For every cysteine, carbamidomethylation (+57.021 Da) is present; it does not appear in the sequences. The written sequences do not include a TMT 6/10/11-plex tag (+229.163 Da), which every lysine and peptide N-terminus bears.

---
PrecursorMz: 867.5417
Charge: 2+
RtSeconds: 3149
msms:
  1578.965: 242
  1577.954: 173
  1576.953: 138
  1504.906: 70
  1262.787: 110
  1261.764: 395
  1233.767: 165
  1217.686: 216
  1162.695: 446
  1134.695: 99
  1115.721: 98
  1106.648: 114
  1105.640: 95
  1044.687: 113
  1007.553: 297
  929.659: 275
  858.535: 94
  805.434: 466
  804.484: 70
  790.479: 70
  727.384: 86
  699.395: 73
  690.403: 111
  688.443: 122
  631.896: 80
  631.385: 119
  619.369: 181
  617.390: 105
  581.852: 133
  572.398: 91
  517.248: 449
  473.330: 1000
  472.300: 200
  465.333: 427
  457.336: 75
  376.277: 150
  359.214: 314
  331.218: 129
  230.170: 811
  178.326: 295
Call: ELFADKVPK
Estimated confidence: 99%
Alternatives: none close
Modifications: only the fixed ones; Bonds covered: 8 of 8; Organism: Homo sapiens; Precursor neutral mass: 1733.069 Da
Peak labels: 473.330 y2; 230.170 whole tag; 805.434 b5; 1162.695 b6; 465.333 y4(2+); 1261.764 b7; 359.214 b1; 929.659 y4; 472.300 b2; 619.369 b3; 1233.767 a7; 376.277 y1; 581.852 b6(2+); 331.218 a1; 688.443 y8(2+); 631.385 b7(2+); 1044.687 y5; 690.403 b4; 1262.787 y7; 1134.695 a6; 1115.721 y6; 858.535 parent-18(2+); 572.398 y3; 631.896 y7(2+); 457.336 int KV

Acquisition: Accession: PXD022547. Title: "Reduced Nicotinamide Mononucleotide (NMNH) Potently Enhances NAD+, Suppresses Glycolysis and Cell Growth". The sample was obtained from Homo sapiens. The sample: material: cultured cells. enzyme=trypsin. Instrument and fragmentation method: Orbitrap Fusion Lumos, HCD.